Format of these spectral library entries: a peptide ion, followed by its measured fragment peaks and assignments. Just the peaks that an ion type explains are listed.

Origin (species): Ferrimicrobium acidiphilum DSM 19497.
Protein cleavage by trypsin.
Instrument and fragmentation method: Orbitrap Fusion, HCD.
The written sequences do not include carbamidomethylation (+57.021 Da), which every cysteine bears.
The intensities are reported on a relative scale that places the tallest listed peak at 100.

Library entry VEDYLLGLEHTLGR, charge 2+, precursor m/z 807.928
201.123 4 a2
229.118 8 b2
232.140 5 y2
277.155 3 int. YL
279.097 4 int. DY
344.145 18 b3
345.223 3 y3
392.183 7 int. DYL
408.138 5 int. EDY
446.272 7 y4
479.215 8 a4
498.286 8 y9 2+
505.270 3 int. DYLL
507.212 12 b4
521.224 8 int. EDYL
554.828 3 y10 2+
583.334 15 y5
592.298 9 a5
620.293 16 b5
636.361 13 y11 2+
693.876 20 y12 2+
705.381 3 a6
712.375 23 y6
733.383 9 b6
758.395 10 y13 2+
790.399 8 b7
798.924 13 parent-H2O 2+
825.463 13 y7
864.461 3 y8-H2O
882.481 100 y8
995.565 70 y9
1108.647 22 y10
1169.591 3 b10
1271.698 8 y11
1386.734 13 y12
Confidence: secure

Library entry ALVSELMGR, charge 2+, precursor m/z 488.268
157.133 49 a2
159.112 69 int. VS-CO
175.119 5 y1
185.128 39 b2
187.108 27 int. VS
284.195 5 b3
363.182 8 y3
476.269 16 y4
605.309 18 y5
692.342 100 y6
791.410 78 y7
Confidence: secure

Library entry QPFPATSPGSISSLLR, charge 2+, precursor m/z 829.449
169.097 2 int. PA
175.119 2 y1
208.108 6 b2-H2O
226.119 3 b2
270.145 3 int. PAT
356.163 4 b3-NH3
373.188 6 b3
453.211 5 b4-NH3
524.253 5 b5-NH3
634.353 5 y13-H2O 2+
643.360 15 y13 2+
716.891 7 y14 2+
729.358 2 b7
820.444 100 parent-H2O 2+
832.496 3 y8
929.541 41 y9
1016.574 25 y10
1117.619 24 y11
1188.645 6 y12
1285.708 28 y13
1432.772 12 y14
Confidence: secure

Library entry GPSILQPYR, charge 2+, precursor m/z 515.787
127.086 21 a2
155.081 18 b2
173.129 3 int. SI-CO
175.119 15 y1
185.092 4 int. PS
201.123 4 int. SI
224.103 13 b3-H2O
242.113 24 b3
280.164 3 int. PSI-H2O
298.177 3 int. PSI
327.203 15 a4
337.187 14 b4-H2O
355.197 3 b4
418.209 8 y3-NH3
435.235 45 y3
450.270 7 b5-H2O
487.281 19 y8 2+
506.783 3 parent-H2O 2+
545.284 11 y4-H2O
546.271 7 y4-NH3
563.294 48 y4
659.354 4 y5-NH3
676.378 100 y5
789.461 29 y6
859.470 3 y7-NH3
876.493 62 y7
Confidence: secure